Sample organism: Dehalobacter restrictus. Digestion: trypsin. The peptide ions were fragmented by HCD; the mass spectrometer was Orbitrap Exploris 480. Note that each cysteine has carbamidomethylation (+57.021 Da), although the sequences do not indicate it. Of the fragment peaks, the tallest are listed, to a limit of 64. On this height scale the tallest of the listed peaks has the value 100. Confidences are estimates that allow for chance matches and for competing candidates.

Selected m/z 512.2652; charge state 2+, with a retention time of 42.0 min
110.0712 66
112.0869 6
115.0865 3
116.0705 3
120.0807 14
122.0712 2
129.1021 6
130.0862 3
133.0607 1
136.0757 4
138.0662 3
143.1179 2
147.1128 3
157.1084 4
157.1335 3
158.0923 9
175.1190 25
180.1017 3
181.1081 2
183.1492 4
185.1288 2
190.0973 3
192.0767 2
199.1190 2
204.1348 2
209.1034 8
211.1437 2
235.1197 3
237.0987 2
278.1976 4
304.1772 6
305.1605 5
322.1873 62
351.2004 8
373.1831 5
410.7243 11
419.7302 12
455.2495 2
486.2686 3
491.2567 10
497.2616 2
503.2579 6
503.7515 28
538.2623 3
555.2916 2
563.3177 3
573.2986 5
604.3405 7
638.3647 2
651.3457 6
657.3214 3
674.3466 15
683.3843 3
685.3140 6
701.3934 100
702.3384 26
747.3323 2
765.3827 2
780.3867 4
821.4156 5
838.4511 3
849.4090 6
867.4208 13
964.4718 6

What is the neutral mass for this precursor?
M = (m/z − 1.00728) × 2 = 1022.516 Da.

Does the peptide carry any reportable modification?
No, none to report.

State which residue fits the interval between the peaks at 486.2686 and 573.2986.
With a residue mass of 87.0320, serine (S) matches the gap of 87.0300.

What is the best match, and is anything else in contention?
RSELSEFR
Confidence: 0.99

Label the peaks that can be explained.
{"immonium R-NH3": 112.0869, "immonium F": 120.0807, "y1-H2O+": 157.1084, "y1-NH3+": 158.0923, "y1+": 175.1190, "y2-H2O+": 304.1772, "y2-NH3+": 305.1605, "y2+": 322.1873, "b3+": 373.1831, "b4+": 486.2686, "p-H2O++": 503.2579, "p-NH3++": 503.7515, "y4+": 538.2623, "b5-H2O+": 555.2916, "b5+": 573.2986, "y5+": 651.3457, "a6+": 674.3466, "b6-NH3+": 685.3140, "b6+": 702.3384, "y6+": 780.3867, "a7+": 821.4156, "b7+": 849.4090, "y7+": 867.4208}

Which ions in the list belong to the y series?
y1, y2, y4, y5, y6 and y7.